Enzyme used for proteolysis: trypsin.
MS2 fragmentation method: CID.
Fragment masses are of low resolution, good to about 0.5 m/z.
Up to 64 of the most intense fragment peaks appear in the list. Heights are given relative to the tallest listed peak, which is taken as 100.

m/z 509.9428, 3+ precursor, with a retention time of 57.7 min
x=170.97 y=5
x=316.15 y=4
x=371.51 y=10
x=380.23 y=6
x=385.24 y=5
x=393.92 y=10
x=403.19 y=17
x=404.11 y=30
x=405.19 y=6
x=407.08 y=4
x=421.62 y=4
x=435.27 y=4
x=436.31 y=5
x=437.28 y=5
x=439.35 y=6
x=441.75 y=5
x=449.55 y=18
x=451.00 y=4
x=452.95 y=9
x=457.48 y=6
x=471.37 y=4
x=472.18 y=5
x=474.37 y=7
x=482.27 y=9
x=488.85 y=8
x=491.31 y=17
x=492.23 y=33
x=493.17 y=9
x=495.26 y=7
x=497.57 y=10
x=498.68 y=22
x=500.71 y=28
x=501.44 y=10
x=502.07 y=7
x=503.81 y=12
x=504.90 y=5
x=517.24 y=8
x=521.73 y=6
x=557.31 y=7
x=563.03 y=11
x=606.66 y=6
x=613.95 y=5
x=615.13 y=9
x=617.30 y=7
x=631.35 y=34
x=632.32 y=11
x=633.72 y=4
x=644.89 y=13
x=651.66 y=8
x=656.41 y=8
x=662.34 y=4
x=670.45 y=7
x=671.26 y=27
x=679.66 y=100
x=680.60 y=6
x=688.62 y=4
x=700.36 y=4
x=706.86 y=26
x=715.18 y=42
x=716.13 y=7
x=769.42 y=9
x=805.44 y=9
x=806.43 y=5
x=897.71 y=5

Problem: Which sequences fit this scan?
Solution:
1. VAEKVELQNLNDR	confident

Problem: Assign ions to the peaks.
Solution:
404.11 y3
517.24 y4
631.35 y5
380.23 y6²⁺
501.44 y8²⁺
615.13 y10²⁺
679.66 y11²⁺
715.18 y12²⁺
170.97 b2
656.41 b6
769.42 b7
385.24 b7²⁺
449.55 b8²⁺
563.03 b10²⁺
492.23 y8-H2O²⁺
405.19 y3+i
632.32 y5+i

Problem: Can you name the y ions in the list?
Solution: y3, y4, y5, y6, y8, y10, y11 and y12.

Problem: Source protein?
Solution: Lamin Dm0 (Lam, P08928), residues 52 to 64.

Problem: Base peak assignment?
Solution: m/z 679.66 is assigned as y11²⁺, that is, the last 11 residues (EKVELQNLNDR), charge 2+.

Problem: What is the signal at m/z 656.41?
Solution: The signal at m/z 656.41 is annotated b6: the first 6 residues (VAEKVE), charge 1+.